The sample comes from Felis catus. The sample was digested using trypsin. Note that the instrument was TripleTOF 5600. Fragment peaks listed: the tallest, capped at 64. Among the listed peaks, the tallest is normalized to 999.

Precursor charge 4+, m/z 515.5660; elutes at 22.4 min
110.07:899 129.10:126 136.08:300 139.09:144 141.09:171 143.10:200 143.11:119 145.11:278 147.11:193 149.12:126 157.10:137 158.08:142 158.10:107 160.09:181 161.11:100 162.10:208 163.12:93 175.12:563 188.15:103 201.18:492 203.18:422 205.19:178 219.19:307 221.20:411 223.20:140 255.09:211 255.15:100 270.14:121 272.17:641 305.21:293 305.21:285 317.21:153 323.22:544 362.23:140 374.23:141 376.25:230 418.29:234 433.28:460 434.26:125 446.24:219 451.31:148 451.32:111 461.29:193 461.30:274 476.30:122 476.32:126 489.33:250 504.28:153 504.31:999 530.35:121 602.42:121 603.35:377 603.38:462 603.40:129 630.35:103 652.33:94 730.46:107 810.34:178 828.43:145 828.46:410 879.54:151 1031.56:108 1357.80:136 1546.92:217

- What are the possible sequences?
  1. (itraq8)-AGAVVPK(itraq8)PTALPSSR: 99%

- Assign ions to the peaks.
  y1+ 175.12 | y4+ 446.24 | y6+ 630.35 | y8+ 828.46 | y10+ 1357.80 | b1+ 376.25 | b2+ 433.28 | b3+ 504.31 | b4+ 603.38 | y1-NH3+ 158.10 | int. PTA 270.14 | tag ion 305.21

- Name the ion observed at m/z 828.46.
  The peak at m/z 828.46 belongs to y8+, i.e. the last 8 residues (PTALPSSR), charge 1+.

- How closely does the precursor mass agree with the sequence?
  The theoretical m/z is 515.5675, which gives an error of -3.0 ppm.

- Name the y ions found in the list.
  y1, y4, y6, y8 and y10.